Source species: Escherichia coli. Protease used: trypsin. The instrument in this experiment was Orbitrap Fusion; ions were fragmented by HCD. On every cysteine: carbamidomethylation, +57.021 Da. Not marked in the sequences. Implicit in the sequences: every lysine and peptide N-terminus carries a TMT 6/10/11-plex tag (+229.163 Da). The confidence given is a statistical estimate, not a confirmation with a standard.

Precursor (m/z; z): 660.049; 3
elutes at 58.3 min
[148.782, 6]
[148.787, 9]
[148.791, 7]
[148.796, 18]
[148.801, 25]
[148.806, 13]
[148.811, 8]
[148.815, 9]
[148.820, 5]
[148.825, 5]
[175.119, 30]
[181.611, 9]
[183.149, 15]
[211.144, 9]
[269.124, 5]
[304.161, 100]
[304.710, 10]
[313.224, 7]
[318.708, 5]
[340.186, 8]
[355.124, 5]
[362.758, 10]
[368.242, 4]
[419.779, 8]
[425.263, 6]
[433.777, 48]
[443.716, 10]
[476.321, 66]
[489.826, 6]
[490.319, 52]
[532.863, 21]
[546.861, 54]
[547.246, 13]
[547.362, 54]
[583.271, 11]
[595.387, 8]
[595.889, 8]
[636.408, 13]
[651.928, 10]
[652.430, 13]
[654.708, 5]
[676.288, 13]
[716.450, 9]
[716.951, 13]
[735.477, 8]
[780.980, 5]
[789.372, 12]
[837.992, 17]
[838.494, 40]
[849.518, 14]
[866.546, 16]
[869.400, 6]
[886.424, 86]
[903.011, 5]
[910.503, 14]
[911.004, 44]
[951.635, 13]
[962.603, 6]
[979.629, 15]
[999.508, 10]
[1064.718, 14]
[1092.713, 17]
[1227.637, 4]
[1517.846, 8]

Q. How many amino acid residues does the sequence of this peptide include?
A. The peptide has 15 residues.

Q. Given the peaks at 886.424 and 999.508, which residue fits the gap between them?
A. Difference 113.084, in line with leucine or isoleucine (L/I) (residue mass 113.084).

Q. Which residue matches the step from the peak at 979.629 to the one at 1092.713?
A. A gap of 113.084 fits leucine or isoleucine (L/I), residue mass 113.084.

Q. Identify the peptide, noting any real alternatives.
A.
1. GRPIVNLLPLEQDER, 0.99

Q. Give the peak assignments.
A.
y2 304.161
y7 886.424
b8++ 13C 547.362
b8++ 546.861
b7++ 490.319
b6++ 433.777
y1 175.119
b13++ 837.992
b8 1092.713
b6 866.546
b7 979.629
internal PI-CO 183.149
a8 1064.718
b6-NH3 849.518
b11++ 13C 716.951
a7 951.635
b10++ 13C 652.430
b4-NH3 636.408
y4 547.246
y5 676.288
y6 789.372
internal PLEQD 583.271
b10++ 651.928
y8 999.508
y7++ 443.716
b11++ 716.450
internal PI 211.144
internal PLE 340.186
b9++ 13C 595.889
y13-H2O 1517.846
b5-NH3 735.477
b9++ 595.387
b7-NH3 962.603
y7-NH3 869.400
b6-NH3++ 425.263
b4-NH3++ 318.708
b5-NH3++ 368.242

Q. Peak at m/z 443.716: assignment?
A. It is y7++ at m/z 443.716: the last 7 residues (PLEQDER), charge 2+.

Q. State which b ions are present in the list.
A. b6, b7, b8, b9, b10, b11 and b13.

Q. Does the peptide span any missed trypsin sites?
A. No missed cleavages.

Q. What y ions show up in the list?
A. y1, y2, y4, y5, y6, y7 and y8.